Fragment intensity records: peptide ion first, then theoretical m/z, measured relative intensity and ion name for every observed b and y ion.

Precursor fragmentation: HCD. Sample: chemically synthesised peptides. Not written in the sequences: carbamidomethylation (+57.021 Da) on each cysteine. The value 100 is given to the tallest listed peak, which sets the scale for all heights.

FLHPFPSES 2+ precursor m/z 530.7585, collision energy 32
106.0499 ... 47 <y1>
261.1598 ... 3 <b2>
321.6736 ... 3 <b5++>
322.1245 ... 3 <y3>
370.2000 ... 2 <b6++>
398.2187 ... 100 <b3>
413.7159 ... 2 <b7++>
419.1772 ... 15 <y4>
495.2714 ... 11 <b4>
642.3398 ... 58 <b5>
663.2985 ... 2 <y6>
739.3926 ... 5 <b6>
826.4246 ... 17 <b7>
955.4672 ... 14 <b8>

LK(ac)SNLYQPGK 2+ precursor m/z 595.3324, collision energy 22
147.1128 ... 2 <y1>
204.1343 ... 3 <y2>
284.1969 ... 65 <b2>
301.1870 ... 77 <y3>
371.2289 ... 9 <b3>
429.2456 ... 9 <y4>
485.2718 ... 3 <b4>
538.7904 ... 17 <y9++>
592.3090 ... 15 <y5>
598.3559 ... 10 <b5>
705.3930 ... 5 <y6>
761.4192 ... 7 <b6>
819.4359 ... 12 <y7>
889.4778 ... 29 <b7>
906.4680 ... 100 <y8>
1043.5520 ... 2 <b9>
1076.5735 ... 3 <y9>

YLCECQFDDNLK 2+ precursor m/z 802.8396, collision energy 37
147.1128 ... 56 <y1>
260.1969 ... 42 <y2>
277.1547 ... 68 <b2>
374.2398 ... 74 <y3>
437.1853 ... 42 <b3>
489.2667 ... 82 <y4>
520.2293 ... 6 <y8++>
566.2279 ... 5 <b4>
604.2937 ... 79 <y5>
751.3621 ... 100 <y6>
879.4207 ... 23 <y7>
1039.4513 ... 60 <y8>
1168.4939 ... 31 <y9>
1328.5245 ... 31 <y10>
1441.6086 ... 3 <y11>

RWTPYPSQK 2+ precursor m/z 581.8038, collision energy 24
147.1128 ... 21 <y1>
275.1714 ... 11 <y2>
343.1877 ... 3 <b2>
362.2034 ... 5 <y3>
401.2057 ... 6 <b6++>
444.2354 ... 23 <b3>
444.7218 ... 3 <b7++>
459.2562 ... 57 <y4>
704.3515 ... 100 <b5>
719.3723 ... 15 <y6>
801.4042 ... 4 <b6>
820.4199 ... 3 <y7>
888.4363 ... 24 <b7>
1006.4993 ... 6 <y8>
1016.4948 ... 31 <b8>

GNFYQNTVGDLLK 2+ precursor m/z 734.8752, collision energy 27
147.1128 ... 21 <y1>
172.0717 ... 67 <b2>
260.1969 ... 16 <y2>
319.1401 ... 100 <b3>
373.2809 ... 15 <y3>
482.2034 ... 15 <b4>
488.3079 ... 11 <y4>
494.2771 ... 8 <y9++>
545.3293 ... 69 <y5>
575.8088 ... 14 <y10++>
610.2620 ... 7 <b5>
644.3978 ... 33 <y6>
649.3430 ... 17 <y11++>
724.3049 ... 3 <b6>
745.4454 ... 39 <y7>
825.3526 ... 3 <b7>
859.4883 ... 98 <y8>
924.4210 ... 2 <b8>
987.5469 ... 90 <y9>
1150.6102 ... 72 <y10>
1297.6787 ... 10 <y11>
1322.6376 ... 1 <b12>